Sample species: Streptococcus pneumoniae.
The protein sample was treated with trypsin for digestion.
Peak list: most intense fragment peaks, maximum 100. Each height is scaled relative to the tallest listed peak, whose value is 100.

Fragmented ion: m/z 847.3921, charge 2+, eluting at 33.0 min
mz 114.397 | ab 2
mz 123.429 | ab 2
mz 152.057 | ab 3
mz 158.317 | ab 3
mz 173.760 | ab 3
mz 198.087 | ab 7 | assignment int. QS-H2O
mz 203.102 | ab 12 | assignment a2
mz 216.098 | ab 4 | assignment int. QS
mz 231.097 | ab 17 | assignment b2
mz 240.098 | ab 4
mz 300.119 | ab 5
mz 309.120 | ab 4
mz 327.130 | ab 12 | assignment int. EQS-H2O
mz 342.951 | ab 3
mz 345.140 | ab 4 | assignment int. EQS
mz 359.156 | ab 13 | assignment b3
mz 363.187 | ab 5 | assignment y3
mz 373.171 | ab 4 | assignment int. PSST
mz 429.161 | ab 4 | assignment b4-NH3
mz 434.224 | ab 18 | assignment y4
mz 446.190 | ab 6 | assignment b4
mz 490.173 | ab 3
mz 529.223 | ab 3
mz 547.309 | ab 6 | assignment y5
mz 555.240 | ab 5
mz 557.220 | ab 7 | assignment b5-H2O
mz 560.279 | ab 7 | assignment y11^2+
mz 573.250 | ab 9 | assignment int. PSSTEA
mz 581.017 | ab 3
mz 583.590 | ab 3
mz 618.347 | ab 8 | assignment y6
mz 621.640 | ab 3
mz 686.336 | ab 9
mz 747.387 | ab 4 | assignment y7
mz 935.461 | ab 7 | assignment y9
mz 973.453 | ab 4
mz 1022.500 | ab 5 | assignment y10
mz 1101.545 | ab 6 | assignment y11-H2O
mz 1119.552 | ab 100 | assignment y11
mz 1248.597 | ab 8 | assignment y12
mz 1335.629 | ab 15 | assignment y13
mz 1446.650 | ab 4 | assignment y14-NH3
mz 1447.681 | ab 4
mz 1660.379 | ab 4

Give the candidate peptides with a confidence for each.
TEQSEPSSTEAIASEK, confident, 99%

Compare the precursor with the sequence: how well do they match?
Error +0.4 ppm vs. calculated m/z 847.3918.

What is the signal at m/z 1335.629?
Identity of m/z 1335.629: y13 - the last 13 residues (SEPSSTEAIASEK), charge 1+.